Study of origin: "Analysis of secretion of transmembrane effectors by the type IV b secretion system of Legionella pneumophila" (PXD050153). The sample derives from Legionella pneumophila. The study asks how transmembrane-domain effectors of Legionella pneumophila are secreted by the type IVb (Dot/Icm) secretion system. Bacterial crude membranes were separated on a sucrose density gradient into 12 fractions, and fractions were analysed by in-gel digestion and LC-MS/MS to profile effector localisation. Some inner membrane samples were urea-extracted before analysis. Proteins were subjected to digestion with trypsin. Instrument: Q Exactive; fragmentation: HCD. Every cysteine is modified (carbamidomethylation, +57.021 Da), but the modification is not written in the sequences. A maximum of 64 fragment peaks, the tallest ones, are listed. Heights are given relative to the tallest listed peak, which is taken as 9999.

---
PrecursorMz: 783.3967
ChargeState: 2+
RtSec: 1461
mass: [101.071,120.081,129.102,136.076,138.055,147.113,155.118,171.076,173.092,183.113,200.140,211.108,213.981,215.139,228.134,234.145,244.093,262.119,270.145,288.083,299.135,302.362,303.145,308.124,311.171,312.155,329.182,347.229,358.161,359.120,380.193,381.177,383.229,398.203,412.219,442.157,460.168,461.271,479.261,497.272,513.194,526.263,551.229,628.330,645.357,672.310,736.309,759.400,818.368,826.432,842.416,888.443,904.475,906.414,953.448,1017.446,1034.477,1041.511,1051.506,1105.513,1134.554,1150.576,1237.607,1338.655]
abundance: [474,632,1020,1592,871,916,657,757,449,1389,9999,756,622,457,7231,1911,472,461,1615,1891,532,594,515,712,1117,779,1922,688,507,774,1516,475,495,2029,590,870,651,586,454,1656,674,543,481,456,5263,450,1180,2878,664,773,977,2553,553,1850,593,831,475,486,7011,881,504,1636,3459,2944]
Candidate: NLTSVYENPSNISK (99%)
Molecular formula: C67H108N18O25
Mass error: +3.5 ppm
Explained intensity: 69%
Backbone bonds with an ion: 11 of 13
Neutral mass: 1564.779 Da
Order not fixed by the main ion series: N1-L2, P9-S10
Identified fragments:
- 129.102: y1-H2O
- 136.076: Imm-Y
- 147.113: y1
- 200.140: a2
- 211.108: b2-NH3
- 215.139: int. LT
- 228.134: b2
- 234.145: y2
- 244.093: int. EN
- 299.135: int. NPS
- 311.171: b3-H2O
- 312.155: b3-NH3
- 329.182: b3
- 347.229: y3
- 398.203: b4-H2O
- 412.219: int. PSNI
- 461.271: y4
- 497.272: b5-H2O
- 628.330: y6-NH3
- 645.357: y6
- 759.400: y7
- 888.443: y8
- 1034.477: y9-NH3
- 1051.506: y9
- 1105.513: b10
- 1150.576: y10
- 1237.607: y11
- 1338.655: y12